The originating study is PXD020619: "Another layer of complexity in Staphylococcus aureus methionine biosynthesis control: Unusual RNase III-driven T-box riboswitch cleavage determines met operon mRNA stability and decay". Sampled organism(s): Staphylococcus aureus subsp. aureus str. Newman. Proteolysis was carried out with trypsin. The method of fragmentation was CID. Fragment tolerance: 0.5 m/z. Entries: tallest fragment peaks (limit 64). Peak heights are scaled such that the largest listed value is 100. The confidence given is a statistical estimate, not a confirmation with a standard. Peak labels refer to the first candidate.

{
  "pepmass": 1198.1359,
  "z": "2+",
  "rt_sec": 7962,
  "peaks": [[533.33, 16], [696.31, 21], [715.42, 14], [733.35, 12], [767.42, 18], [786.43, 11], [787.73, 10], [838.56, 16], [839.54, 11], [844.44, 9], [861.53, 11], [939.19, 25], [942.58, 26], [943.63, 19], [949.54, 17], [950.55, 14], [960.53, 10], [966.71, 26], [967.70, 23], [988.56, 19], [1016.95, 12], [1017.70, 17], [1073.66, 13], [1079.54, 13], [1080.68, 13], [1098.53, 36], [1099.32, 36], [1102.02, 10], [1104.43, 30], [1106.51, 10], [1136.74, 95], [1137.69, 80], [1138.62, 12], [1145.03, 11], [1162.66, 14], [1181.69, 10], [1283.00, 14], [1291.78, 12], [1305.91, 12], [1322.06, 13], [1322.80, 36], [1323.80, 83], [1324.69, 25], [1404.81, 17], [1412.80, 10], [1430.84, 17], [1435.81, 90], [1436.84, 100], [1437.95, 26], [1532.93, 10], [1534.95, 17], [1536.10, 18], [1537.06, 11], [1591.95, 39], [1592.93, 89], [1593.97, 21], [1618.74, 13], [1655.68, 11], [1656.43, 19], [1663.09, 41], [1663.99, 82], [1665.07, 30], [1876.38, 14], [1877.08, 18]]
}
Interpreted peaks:
696.31: y5
767.42: y6 +A
838.56: y7 +A
966.71: y8 +Q
1079.54: y9 +I
1136.74: y10 +G
1322.80: y11 +W
1435.81: y12 +L
1534.95: y13 +V
1591.95: y14 +G
1663.09: y15 +A
1016.95: y19²⁺
1098.53: y20²⁺ +Y
733.35: b7
861.53: b9 +AG
960.53: b10 +V
1073.66: b11 +L
949.54: y8-NH3
715.42: b7-H2O
786.43: b8-H2O
844.44: b9-NH3
942.58: b10-H2O
1412.80: b14-NH3
787.73: y14-H2O²⁺ or b8-NH3
839.54: y7 13C
1137.69: y10 13C
1436.84: y12 13C
1536.10: y13 13C
Top hit: TVYGVNVAGVLWGIQAAHEQFK[Label:13C(6)15N(2)]
Est. probability: 0.99
Not ruled out: none
PTMs: a heavy SILAC label on K22
Chemical formula: C105[13C]6H167N27[15N]2O30
Monoisotopic mass: 2394.2576 Da
Precursor mass error: -0.1 ppm
Cleavages seen: 13 of 21
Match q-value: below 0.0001
Observed mass: 2394.257 Da
Residues the ladder does not order: T1-V2, G4-V7, H18-K22